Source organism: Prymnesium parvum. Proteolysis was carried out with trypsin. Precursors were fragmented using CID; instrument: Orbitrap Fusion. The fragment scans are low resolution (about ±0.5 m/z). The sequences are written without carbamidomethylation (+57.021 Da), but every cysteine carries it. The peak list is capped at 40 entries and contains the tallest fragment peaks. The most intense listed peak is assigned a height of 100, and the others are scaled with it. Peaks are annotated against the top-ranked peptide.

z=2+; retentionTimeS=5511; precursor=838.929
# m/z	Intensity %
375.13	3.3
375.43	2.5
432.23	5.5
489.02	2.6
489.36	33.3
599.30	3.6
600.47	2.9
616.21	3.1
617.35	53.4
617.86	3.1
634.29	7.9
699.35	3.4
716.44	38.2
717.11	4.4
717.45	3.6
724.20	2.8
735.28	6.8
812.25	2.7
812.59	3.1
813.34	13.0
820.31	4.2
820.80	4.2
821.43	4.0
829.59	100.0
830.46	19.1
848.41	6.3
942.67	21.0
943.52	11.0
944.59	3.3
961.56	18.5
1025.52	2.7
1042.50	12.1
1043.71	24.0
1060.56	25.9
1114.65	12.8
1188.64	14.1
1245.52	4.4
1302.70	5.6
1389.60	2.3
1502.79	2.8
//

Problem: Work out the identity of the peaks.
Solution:
375.13	y3 +SLR
432.23	y4 +G
489.36	y5 +G
617.35	y6 +Q
716.44	y7 +V
829.59	y8 +L
942.67	y9 +I
1043.71	y10 +T
1114.65	y11 +A
634.29	b6
735.28	b7 +T
848.41	b8 +I
961.56	b9 +L
1060.56	b10 +V
1188.64	b11 +Q
1245.52	b12 +G
1302.70	b13 +G
1389.60	b14 +S
1502.79	b15 +L
599.30	y6-H2O
699.35	y7-NH3
812.59	y8-NH3
616.21	b6-H2O
1042.50	b10-H2O
830.46	y8 iso1

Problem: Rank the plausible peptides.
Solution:
- GFNDEATILVQGGSLR	very strong